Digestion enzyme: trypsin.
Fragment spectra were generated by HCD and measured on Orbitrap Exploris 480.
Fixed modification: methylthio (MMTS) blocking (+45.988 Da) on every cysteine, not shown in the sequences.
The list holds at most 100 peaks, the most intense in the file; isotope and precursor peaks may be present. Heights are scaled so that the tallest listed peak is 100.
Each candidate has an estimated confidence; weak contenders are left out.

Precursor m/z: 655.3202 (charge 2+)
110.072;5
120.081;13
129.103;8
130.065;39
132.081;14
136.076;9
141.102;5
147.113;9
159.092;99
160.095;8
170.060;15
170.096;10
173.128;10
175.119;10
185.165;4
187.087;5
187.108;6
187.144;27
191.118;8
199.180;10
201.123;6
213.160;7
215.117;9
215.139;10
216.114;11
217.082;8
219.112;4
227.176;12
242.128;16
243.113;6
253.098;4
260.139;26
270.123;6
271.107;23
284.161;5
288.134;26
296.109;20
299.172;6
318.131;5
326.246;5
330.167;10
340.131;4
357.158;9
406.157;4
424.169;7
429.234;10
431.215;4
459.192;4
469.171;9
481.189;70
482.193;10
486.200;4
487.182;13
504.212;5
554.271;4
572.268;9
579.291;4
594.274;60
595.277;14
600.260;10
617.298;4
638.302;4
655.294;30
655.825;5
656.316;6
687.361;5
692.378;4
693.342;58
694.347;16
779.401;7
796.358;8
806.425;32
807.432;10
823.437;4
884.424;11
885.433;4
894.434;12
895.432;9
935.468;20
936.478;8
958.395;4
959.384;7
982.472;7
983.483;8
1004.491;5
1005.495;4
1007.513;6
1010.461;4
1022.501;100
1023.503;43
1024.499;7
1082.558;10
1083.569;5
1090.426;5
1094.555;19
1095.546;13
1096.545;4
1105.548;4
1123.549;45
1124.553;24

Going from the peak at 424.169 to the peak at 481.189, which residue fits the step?
Peak-to-peak difference 57.020; matches glycine (G), residue mass 57.021.

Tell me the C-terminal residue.
Lysine (K).

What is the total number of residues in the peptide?
11 residues.

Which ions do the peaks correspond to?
{"147.11": "y1", "296.11": "y2", "424.17": "y3", "481.19": "y4", "594.27": "y5", "693.34": "y6", "806.43": "y7", "935.47": "y8", "1022.50": "y9", "1123.55": "y10", "288.13": "b2", "504.21": "b4", "617.30": "b5", "129.10": "y1-H2O", "406.16": "y3-H2O", "1004.49": "y9-H2O", "1105.55": "y10-H2O", "270.12": "b2-H2O", "357.16": "b3-H2O", "486.20": "b4-H2O", "260.14": "a2", "185.17": "internal IV-CO", "213.16": "internal IV", "217.08": "internal SE", "299.17": "internal IGQ", "318.13": "internal TSE", "326.25": "internal IVI", "330.17": "internal SEI", "429.23": "internal SEIV", "431.22": "internal TSEI", "159.09": "imm(W)", "160.10": "imm(W) 13C", "482.19": "y4 13C", "595.28": "y5 13C", "694.35": "y6 13C", "807.43": "y7 13C", "936.48": "y8 13C", "1005.50": "y9-H2O 13C", "1023.50": "y9 13C", "1024.50": "y9 13C2", "1124.55": "y10 13C"}

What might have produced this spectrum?
WTSEIVIGQCK [confident]

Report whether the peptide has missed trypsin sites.
No, none.